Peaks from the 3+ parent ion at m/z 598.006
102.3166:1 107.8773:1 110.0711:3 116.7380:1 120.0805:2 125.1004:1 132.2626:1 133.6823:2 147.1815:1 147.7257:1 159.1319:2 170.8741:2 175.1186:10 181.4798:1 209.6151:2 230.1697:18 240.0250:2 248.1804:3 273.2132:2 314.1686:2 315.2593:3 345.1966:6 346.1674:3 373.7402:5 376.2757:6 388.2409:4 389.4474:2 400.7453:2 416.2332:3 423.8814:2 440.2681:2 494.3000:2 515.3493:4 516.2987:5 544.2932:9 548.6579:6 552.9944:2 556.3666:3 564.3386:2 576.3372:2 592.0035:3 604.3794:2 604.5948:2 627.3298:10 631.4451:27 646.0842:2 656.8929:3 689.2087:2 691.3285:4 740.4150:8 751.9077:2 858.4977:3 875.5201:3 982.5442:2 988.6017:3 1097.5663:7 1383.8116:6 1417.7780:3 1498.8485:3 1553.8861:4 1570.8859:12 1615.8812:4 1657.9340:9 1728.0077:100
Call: [TMT6plex]-DAQM[Oxidation]LIEDVK[TMT6plex]R (prob. 99%)
Mods: a TMT 6/10/11-plex tag on the N-terminus, oxidation on M4 and a TMT 6/10/11-plex tag on K10 | Intensity explained: 41% | Backbone bonds with an ion: 9 of 10 | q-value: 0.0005 | Species: Canis lupus | Precursor neutral mass: 1790.996 Da | Residues whose order the peaks leave open: V9-K10
Fragment ions:
175.12 → y1
631.45 → y3
373.74 → y4 2+
875.52 → y5
988.60 → y6
345.20 → b1
416.23 → b2
544.29 → b3
691.33 → b4
515.35 → y2-NH3
858.50 → y5-NH3
1383.81 → y10-CH4SO
627.33 → b4-CH4SO
740.42 → b5-CH4SO
982.54 → b7-CH4SO
1097.57 → b8-CH4SO
1553.89 → b10-CH4SO
388.24 → a2
516.30 → a3
592.00 → precursor-H2O 3+
230.17 → whole tag

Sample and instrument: Biological source: Canis lupus familiaris. Experimental condition: strain: MDCK-II. The sample was digested using trypsin. Instrument: Orbitrap Fusion Lumos.